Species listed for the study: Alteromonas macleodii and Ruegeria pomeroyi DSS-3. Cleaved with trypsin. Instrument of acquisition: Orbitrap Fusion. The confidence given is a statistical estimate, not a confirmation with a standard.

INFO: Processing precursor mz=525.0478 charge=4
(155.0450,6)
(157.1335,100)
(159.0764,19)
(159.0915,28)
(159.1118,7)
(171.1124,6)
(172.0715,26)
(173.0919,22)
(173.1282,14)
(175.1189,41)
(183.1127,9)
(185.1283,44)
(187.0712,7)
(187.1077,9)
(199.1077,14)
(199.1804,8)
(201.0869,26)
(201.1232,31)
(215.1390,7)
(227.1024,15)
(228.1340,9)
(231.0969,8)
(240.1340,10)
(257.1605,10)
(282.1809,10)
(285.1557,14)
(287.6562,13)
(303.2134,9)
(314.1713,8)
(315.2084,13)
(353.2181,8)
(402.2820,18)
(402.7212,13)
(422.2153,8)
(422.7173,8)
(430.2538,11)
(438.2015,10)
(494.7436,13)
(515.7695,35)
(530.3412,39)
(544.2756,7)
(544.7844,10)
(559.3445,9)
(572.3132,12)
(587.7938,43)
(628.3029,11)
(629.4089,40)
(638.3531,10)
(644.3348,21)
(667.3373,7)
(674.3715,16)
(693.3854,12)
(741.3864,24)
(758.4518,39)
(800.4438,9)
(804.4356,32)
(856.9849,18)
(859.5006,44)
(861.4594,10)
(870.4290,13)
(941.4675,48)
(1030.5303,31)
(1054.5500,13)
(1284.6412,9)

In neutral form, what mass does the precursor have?
2096.162 Da; that is (m/z − 1.00728) times 4.

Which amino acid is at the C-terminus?
Arginine, R.

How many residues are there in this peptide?
Residue count: 18.

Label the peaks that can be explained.
- a2, 157.13
- y7, 859.50
- b2, 185.13
- y1, 175.12
- y5, 629.41
- y6, 758.45
- y4, 530.34
- y14^2, 856.98
- y3, 402.28
- y5^2, 315.21
- y7^2, 430.25
- y16^3, 638.35
- y4-NH3^2, 257.16
- y2, 303.21
- y13^2, 800.44
- LAE internal, 314.17

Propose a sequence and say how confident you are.
ALAELLRENDLTEVQVKR (prob. 99%)

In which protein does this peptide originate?
Biotin carboxyl carrier protein of acetyl-CoA carboxylase (accB, Q5LUP2, Ruegeria pomeroyi), residues 15 to 32.